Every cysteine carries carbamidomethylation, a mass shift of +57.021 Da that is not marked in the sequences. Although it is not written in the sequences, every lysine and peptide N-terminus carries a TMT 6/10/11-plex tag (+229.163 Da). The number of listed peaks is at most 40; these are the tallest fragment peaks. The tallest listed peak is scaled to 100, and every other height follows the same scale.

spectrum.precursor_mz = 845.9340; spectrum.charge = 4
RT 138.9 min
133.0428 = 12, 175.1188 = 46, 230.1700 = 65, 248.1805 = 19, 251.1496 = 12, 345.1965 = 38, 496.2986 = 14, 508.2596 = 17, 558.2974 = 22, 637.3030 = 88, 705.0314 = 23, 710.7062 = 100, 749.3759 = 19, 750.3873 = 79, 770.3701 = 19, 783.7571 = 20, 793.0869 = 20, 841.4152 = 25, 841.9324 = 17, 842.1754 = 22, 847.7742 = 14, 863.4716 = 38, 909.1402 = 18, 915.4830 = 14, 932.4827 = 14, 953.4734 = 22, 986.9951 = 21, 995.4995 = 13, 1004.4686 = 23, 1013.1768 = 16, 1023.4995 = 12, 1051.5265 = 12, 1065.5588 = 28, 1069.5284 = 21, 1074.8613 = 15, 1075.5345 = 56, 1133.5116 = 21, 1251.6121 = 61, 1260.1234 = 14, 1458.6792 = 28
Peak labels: 133.0428 C(cam) immonium; 175.1188 y1; 230.1700 whole tag; 251.1496 internal HL; 345.1965 b1; 496.2986 y4; 508.2596 b2; 637.3030 b3; 710.7062 y16^3+; 750.3873 b4; 770.3701 y6; 793.0869 b16^3+; 841.4152 y7; 863.4716 b5; 909.1402 b19^3+; 915.4830 y21^3+; 995.4995 a6; 1004.4686 y8; 1023.4995 b6; 1065.5588 y16^2+; 1069.5284 b23^3+; 1133.5116 y9; 1251.6121 b8; 1458.6792 y12
Rank 1: DYELLCLDGTRKPVEEYANCHLAR, 99%
Chemical formula: C141[13C]8H236N38[15N]2O45S2; Precursor error: +0.3 ppm; Bond coverage: 15 of 23; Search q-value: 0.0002; Taxon: Homo sapiens; Precursor neutral mass: 3379.707 Da; Residues the ladder does not order: L7-D8, G9-K12, P13-E15, H21-A23

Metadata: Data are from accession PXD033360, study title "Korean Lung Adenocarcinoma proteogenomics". Sample species: Homo sapiens. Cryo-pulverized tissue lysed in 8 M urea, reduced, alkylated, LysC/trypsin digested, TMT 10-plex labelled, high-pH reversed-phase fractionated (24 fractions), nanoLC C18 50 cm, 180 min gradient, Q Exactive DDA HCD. Proteins were proteolysed with trypsin. Instrument: Q Exactive (fragmentation by HCD).